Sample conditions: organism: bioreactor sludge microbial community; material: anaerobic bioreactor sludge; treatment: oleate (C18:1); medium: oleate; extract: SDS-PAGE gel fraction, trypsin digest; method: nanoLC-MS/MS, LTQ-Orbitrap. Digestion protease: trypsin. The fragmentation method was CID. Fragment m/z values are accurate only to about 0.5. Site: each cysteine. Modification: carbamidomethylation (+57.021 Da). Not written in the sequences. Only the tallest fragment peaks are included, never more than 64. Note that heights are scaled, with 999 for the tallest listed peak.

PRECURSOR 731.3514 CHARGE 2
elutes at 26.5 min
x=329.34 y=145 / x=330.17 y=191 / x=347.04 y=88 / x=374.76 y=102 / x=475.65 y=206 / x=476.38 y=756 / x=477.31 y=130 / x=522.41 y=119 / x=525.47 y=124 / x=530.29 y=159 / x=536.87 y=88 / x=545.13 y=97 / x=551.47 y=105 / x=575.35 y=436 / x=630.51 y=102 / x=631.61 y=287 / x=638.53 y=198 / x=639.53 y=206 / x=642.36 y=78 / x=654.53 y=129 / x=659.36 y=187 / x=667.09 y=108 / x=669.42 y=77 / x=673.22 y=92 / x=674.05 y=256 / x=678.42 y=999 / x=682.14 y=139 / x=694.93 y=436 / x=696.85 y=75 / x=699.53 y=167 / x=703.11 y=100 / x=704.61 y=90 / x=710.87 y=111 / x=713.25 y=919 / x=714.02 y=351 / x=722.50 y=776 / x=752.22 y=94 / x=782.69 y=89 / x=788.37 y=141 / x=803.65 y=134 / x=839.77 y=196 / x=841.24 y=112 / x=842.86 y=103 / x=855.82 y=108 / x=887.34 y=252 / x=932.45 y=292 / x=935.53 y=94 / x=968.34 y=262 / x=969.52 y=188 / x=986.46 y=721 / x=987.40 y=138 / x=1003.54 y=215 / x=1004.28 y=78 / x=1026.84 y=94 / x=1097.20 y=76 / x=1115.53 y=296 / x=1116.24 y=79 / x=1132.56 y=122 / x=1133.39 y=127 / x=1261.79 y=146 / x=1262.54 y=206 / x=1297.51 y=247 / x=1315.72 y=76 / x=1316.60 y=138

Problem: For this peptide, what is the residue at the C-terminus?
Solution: Residue: lysine (K).

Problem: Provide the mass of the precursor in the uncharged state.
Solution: Take the m/z, subtract 1.00728, multiply what remains by 2, and you get 1460.688 Da.

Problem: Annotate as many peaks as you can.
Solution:
476.38: y_4
575.35: y_5 +V
932.45: y_8 +EEV
1003.54: y_9 +A
1132.56: y_10 +E
330.17: b_3 +TVE
530.29: b_5 +EA
659.36: b_6 +E
788.37: b_7 +E
887.34: b_8 +V
986.46: b_9 +V
1115.53: b_10 +E
1315.72: b_12 +EA
642.36: b_6-NH3
1297.51: b_12-H2O
722.50: precursor-H2O(2+)
477.31: y_4 M+1
987.40: b_9 M+1

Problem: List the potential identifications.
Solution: TVEEAEEVVEEAK
Probability correct: 99%